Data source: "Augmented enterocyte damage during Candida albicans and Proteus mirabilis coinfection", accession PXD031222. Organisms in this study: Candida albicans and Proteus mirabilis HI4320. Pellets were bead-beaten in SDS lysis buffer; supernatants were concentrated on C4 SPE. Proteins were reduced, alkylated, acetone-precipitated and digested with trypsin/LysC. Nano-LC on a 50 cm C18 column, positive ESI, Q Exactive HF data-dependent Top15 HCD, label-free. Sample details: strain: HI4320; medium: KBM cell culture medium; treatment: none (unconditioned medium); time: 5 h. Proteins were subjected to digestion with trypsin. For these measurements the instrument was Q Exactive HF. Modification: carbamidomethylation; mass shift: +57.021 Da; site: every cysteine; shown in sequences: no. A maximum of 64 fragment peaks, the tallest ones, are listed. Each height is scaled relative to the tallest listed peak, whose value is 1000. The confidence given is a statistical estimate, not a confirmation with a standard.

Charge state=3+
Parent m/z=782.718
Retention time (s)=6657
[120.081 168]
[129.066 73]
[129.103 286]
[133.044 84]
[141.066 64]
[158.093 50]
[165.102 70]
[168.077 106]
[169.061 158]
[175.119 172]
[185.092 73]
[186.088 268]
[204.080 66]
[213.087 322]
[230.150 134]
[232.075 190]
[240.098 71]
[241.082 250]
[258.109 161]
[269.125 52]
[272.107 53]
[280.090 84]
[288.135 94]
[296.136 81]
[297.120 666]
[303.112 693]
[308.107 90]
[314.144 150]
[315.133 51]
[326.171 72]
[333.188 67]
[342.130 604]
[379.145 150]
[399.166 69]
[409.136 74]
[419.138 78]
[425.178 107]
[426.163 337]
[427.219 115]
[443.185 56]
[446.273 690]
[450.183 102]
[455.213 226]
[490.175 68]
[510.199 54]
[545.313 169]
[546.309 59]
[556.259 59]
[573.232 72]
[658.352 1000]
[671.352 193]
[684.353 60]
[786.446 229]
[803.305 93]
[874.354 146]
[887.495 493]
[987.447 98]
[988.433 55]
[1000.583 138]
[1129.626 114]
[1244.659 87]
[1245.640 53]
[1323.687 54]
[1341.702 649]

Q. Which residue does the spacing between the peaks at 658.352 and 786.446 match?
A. The gap equals 128.094 and corresponds to lysine (K), which has a residue mass of 128.095.

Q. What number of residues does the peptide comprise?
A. Length: 21 residues.

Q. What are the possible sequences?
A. QGQEFCAALPDEITKPDISAR
How sure: 99%

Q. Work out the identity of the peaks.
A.
ion	m/z
y1	175.12
y3	333.19
y4	446.27
y6	658.35
y7	786.45
y8	887.50
y9	1000.58
y10	1129.63
y11	1244.66
y12	1341.70
y12^2+	671.35
b2	186.09
b3	314.14
b4	443.19
y12-H2O	1323.69
b2-H2O	168.08
b2-NH3	169.06
b3-H2O	296.14
b3-NH3	297.12
b4-H2O	425.18
b4-NH3	426.16
b5-NH3	573.23
b7-H2O	803.31
b8-H2O	874.35
b9-H2O	987.45
a2	158.09
int(PD-CO)	185.09
int(CA-CO)	204.08
int(PD)	213.09
int(TK)	230.15
int(CA)	232.08
int(QE-H2O)	240.10
int(QE)	258.11
int(CAA)	303.11
int(FC)	308.11
int(GQE)	315.13
int(LPD)	326.17
int(PDE)	342.13
int(FCA)	379.15
int(FCAA)	450.18
int(LPDE)	455.21
int(PDEIT)	556.26
int(PDEITK)	684.35
imm. F	120.08
imm. C(cam)	133.04